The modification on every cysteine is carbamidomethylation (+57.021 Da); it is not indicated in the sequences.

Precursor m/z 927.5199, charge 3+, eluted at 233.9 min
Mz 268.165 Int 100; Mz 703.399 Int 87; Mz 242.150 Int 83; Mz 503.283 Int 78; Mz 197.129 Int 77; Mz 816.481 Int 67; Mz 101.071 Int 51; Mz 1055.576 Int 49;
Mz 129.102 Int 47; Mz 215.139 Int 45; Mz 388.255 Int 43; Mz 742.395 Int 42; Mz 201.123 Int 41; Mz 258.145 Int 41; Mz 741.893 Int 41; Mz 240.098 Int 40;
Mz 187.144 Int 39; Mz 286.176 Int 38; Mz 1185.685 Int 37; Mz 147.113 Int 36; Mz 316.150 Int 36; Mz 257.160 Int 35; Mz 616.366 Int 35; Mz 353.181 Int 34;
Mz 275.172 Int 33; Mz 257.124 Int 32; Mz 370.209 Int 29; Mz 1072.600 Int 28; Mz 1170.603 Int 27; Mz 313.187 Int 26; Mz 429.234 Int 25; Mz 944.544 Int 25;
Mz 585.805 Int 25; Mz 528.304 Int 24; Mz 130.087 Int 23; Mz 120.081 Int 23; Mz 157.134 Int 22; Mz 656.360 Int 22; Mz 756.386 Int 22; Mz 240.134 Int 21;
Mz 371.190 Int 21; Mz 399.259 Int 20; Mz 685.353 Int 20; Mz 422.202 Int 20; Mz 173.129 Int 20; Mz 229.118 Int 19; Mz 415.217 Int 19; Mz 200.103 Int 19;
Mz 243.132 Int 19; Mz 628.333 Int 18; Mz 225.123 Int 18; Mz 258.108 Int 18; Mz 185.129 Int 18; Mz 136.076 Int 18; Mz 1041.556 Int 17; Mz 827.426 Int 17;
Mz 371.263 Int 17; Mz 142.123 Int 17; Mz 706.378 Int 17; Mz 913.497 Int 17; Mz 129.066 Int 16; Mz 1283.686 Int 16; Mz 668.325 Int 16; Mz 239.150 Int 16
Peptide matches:
* ITALEQKEQELQALIQQLSIDLQK (0.99)
Modified residues: none; Monoisotopic mass: 2779.5331 Da; Intensity explained: 89%; Bonds covered: 21 of 23; Taxon: Homo sapiens; Residues whose order the peaks leave open: I1-T2, K7-E8
What each peak is:
147.113 y1+
275.172 y2+
388.255 y3+
503.283 y4+
616.366 y5+
703.399 y6+
816.481 y7+
944.544 y8+
1072.600 y9+
1185.685 y10+
215.139 b2+
286.176 b3+
399.259 b4+
528.304 b5+
656.360 b6+
913.497 b8+
1041.556 b9+
1170.603 b10+
585.805 b10++
1283.686 b11+
706.378 b12++
741.893 b13++
129.102 y1-H2O+
130.087 y1-NH3+
257.160 y2-H2O+
258.145 y2-NH3+
1055.576 y9-NH3+
197.129 b2-H2O+
268.165 b3-H2O+
187.144 a2+
371.263 a4+
157.134 internal AL-CO
173.129 internal LS-CO
185.129 internal AL
200.103 internal QA
201.123 internal LS
225.123 internal LE-H2O
229.118 internal ID
240.098 internal EQ-H2O
242.150 internal LQ
243.132 internal LE
257.124 internal QQ
258.108 internal EQ
313.187 internal LQA
316.150 internal SID
353.181 internal LEQ-H2O
370.209 internal IQQ
371.190 internal LEQ
415.217 internal TALE
429.234 internal LSID
101.071 imm. Q
742.395 b13++ 13C

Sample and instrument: The analysed material came from Homo sapiens. Breast tumor biopsy proteomes were interpreted against reference proteome profiles of primary mammary fibroblasts (quiescent, TGFβ- or IL-1β-treated) and of a breast carcinoma cell line. This dataset holds the reference profile of untreated ZR-75-1 breast cancer cells, cytoplasmic fraction, analysed by label-free shotgun proteomics. Experimental condition: strain: ZR-75-1; material: cultured breast cancer cells; health: breast carcinoma cell line; method: label-free LC-MS/MS, Q Exactive. Peptides were produced with trypsin as the protease. MS/MS fragmentation: HCD.